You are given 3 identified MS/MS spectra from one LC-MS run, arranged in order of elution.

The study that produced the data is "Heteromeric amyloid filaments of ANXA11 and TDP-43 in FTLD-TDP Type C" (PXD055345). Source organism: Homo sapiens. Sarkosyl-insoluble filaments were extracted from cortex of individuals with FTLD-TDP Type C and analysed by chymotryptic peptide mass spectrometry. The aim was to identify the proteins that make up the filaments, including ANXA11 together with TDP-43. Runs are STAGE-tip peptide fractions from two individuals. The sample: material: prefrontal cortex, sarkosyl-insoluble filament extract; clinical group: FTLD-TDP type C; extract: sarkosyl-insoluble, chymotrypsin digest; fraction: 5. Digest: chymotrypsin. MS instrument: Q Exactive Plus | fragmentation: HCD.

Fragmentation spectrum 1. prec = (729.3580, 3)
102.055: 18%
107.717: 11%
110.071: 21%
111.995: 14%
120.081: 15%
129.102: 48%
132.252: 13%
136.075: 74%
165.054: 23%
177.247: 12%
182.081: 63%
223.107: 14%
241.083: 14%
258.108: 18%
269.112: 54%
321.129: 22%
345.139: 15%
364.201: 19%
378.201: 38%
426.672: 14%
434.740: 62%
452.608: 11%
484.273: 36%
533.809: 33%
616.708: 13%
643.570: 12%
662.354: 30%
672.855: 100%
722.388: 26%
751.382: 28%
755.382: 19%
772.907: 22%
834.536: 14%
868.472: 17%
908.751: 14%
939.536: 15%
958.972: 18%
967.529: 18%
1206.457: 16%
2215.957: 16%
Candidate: YRGAHGIIVVYDVTDQESY at M+1 (prob. 99%)
Peaks accounted for: E immonium at 102.055; H immonium at 110.071; Y immonium at 136.075; y1 at 182.081; int. QE at 258.108; y2 at 269.112; int. TDQ at 345.139; b7^2 at 378.201; b8^2 at 434.740; b9^2 at 484.273; b10^2 at 533.809; b12^2 at 672.855; b13^2 at 722.388; b7 at 755.382; b14^2 at 772.907; b8 at 868.472; b17^2 at 958.972; b9 at 967.529

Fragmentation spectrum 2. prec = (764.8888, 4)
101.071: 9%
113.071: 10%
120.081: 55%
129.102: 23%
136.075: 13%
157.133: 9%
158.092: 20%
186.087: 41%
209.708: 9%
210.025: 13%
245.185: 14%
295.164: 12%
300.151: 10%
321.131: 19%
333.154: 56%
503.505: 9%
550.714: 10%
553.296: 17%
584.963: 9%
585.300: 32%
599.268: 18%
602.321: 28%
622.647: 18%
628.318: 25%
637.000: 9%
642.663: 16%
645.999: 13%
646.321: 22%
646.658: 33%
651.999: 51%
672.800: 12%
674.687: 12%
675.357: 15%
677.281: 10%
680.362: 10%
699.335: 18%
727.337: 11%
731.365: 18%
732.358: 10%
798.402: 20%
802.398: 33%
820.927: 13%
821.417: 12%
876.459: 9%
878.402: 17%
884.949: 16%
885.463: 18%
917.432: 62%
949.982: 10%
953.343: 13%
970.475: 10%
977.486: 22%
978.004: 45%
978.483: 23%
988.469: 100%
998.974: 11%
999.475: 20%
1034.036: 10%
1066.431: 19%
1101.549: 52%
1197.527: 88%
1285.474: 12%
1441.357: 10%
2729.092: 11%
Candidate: RAEIDNVKKQC(+57.02)ANLQNAIADAEQRGEL at M+2 (prob. 99%)
Peaks accounted for: Q immonium at 101.071; y3-H2O at 300.151; b5 at 585.300; y5 at 602.321; b16^3 at 628.318; b17^3 at 651.999; b6 at 699.335; y6 at 731.365; b7 at 798.402; y7 at 802.398; b14^2 at 820.927; y15^2 at 821.417; b15-NH3^2 at 876.459; b15^2 at 884.949; y8 at 917.432; y9-H2O at 970.475; b17^2 at 977.486; y9 at 988.469; b18^2 at 1034.036; y10 at 1101.549

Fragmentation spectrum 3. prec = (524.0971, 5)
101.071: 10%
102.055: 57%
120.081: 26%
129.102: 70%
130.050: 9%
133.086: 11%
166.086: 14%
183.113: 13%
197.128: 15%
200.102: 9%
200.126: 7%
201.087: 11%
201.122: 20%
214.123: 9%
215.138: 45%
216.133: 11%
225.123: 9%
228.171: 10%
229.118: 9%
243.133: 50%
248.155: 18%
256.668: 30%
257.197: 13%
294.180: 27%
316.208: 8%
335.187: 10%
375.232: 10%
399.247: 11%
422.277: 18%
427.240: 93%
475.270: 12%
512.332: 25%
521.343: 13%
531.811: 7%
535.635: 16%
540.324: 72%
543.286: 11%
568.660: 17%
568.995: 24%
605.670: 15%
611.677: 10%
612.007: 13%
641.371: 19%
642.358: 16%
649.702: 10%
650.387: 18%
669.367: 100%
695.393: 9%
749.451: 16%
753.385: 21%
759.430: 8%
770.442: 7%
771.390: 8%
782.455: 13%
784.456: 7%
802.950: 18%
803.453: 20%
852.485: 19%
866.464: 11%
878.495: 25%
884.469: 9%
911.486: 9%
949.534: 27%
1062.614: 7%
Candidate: ARAQLELEVSKAQQLAEVEVKKF at M+2 (prob. 99%)
Peaks accounted for: Q immonium at 101.071; E immonium at 102.055; F immonium at 120.081; y1 at 166.086; int. AQ at 200.102; int. AE at 201.087; int. EV-CO at 201.122; b4^2 at 214.123; int. LE-CO at 215.138; int. SK at 216.133; int. LE-H2O at 225.123; int. VK at 228.171; int. EV at 229.118; int. LE at 243.133; int. KK at 257.197; y2 at 294.180; b6^2 at 335.187; y6^2 at 375.232; a4 at 399.247; y3 at 422.277; b4 at 427.240; y8^2 at 475.270; a5 at 512.332; y4 at 521.343; y9^2 at 531.811; y14^3 at 535.635; b5 at 540.324; y15^3 at 568.660; y15^3 isotope at 568.995; y16^3 at 611.677; y16^3 isotope at 612.007; a6 at 641.371; y5 at 650.387; b6 at 669.367; y12^2 at 695.393; y6 at 749.451; y13^2 at 759.430; b7 at 782.455; y14^2 at 802.950; y14^2 isotope at 803.453; y15^2 at 852.485; y7 at 878.495; b8 at 911.486; y8 at 949.534; y9 at 1062.614